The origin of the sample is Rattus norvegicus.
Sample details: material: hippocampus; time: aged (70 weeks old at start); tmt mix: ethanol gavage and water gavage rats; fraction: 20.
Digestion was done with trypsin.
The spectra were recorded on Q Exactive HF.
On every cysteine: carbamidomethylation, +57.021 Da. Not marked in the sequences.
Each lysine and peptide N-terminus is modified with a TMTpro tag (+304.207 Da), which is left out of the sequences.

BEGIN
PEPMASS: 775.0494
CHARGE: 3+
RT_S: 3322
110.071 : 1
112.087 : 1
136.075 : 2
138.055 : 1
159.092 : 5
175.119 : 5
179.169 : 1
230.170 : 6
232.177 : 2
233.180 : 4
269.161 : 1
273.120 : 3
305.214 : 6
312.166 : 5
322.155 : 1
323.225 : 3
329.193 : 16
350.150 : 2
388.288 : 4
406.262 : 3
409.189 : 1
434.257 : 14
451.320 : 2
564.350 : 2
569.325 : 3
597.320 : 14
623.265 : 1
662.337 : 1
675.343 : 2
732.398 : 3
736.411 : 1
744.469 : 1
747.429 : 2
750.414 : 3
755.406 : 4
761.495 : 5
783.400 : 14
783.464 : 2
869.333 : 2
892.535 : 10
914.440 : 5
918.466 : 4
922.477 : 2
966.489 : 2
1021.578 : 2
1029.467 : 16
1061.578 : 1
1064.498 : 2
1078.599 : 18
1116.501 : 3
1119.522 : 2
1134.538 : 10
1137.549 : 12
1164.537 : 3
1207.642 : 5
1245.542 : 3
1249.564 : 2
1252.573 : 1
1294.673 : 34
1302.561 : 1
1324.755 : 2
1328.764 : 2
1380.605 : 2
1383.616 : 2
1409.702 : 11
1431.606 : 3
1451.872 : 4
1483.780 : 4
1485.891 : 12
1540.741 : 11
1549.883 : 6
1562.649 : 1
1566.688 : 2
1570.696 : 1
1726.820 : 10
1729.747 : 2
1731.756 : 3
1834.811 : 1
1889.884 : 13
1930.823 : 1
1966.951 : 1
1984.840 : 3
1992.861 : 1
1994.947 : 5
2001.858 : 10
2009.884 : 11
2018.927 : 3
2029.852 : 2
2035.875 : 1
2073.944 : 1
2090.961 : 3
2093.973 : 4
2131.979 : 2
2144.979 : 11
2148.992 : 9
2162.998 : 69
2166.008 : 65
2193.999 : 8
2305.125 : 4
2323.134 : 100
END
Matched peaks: 112.087 (imm R-NH3), 136.075 (imm Y), 159.092 (imm W), 175.119 (y1), 305.214 (intact tag), 312.166 (y3-NH3), 329.193 (y3), 406.262 (a1), 434.257 (b1), 569.325 (a2), 597.320 (b2), 744.469 (y4-NH3), 750.414 (int GEMK), 755.406 (a3), 761.495 (y4), 783.400 (b3), 892.535 (y5), 914.440 (b4), 1021.578 (y6), 1029.467 (b5), 1061.578 (y7-NH3), 1078.599 (y7), 1116.501 (b6), 1207.642 (y8), 1245.542 (b7), 1294.673 (y9), 1302.561 (b8), 1409.702 (y10), 1431.606 (b9), 1540.741 (y11), 1562.649 (b10), 1726.820 (y12), 1889.884 (y13), 1966.951 (a11), 1994.947 (b11), 2131.979 (b13-NH3), 2323.134 (precursor)
Best hit: EYWMDSEGEMKPGR, 99%
PTMs: only the fixed ones
Calculated monoisotopic mass: 2322.1270 Da
Matched intensity: 52%
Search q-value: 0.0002
From protein: Activated RNA polymerase II transcriptional coactivator p15 (Sub1, Q63396)
Position in protein: 87-100
Measured neutral mass: 2322.126 Da